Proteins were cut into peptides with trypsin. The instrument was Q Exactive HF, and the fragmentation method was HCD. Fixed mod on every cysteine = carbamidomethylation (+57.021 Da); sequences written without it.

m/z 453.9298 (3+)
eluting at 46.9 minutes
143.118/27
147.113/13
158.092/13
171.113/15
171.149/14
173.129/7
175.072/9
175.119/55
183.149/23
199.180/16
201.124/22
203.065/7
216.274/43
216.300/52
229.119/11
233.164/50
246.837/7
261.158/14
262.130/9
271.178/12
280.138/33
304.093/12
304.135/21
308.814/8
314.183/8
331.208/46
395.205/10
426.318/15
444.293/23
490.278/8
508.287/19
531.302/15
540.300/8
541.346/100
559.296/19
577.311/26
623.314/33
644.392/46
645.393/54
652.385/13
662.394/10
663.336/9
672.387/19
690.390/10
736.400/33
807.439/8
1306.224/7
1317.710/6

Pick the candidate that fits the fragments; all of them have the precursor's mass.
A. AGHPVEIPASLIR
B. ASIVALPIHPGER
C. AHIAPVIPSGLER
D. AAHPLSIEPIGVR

Final answer: D, AAHPLSIEPIGVR.

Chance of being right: 99%
Ions assigned: 158.092 y1-NH3, 175.119 y1, 262.130 b3-H2O, 271.178 y5++, 280.138 b3, 314.183 y3-NH3, 331.208 y3, 444.293 y4, 490.278 b5, 540.300 PLSIE internal, 541.346 y5, 559.296 b6-H2O, 577.311 b6, 652.385 y6-H2O, 672.387 b7-H2O, 690.390 b7